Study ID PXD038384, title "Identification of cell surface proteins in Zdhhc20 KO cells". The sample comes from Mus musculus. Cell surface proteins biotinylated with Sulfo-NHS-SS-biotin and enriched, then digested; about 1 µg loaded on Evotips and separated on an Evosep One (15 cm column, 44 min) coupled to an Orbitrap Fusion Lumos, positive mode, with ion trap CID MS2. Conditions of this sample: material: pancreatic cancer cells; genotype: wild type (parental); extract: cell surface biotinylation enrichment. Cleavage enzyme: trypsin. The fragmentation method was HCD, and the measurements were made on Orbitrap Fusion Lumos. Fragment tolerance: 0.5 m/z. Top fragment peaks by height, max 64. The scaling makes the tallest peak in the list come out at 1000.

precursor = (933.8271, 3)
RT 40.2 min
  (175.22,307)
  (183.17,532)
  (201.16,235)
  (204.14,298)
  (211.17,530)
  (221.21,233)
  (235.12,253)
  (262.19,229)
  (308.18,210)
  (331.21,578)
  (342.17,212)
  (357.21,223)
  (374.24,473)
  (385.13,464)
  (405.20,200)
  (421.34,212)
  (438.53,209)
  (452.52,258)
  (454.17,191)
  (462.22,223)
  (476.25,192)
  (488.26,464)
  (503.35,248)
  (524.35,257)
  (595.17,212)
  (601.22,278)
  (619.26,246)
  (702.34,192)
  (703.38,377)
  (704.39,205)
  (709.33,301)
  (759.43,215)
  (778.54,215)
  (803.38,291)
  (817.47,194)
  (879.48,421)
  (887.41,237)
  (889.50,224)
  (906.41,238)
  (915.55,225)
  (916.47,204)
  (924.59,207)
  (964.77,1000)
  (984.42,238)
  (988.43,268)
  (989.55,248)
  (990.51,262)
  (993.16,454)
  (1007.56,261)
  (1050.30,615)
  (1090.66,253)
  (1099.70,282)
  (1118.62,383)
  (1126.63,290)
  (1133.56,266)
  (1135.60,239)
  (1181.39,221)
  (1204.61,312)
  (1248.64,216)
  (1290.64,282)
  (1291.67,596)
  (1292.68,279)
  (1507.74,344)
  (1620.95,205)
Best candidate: EVPLYVNGPPIISSEAVQFAVRGDGGK - 0.98
Mods: none; Calculated mass: 2798.4603 Da; Error: -0.3 ppm; Explained intensity: 33%; Backbone bonds with an ion: 12 of 26; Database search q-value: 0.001; Protein match: Kin of IRRE-like protein 1 (Kirrel1, Q80W68); Residues: 416-442; Observed mass: 2798.459 Da
Marked peaks:
  964.77 y19^2+
  1050.30 y21^2+
  211.17 b2-18
  993.16 y20^2+
  1507.74 y15
  1204.61 y12
  204.14 y2
  1099.70 y22^2+
  1133.56 y11
  1090.66 y22-18^2+
  503.35 y15^3+
  906.41 y9
  201.16 a2
  889.50 y9-17
  1181.39 y23^2+
  759.43 y8
  421.34 b4-18
  308.18 b3-18
  1620.95 y16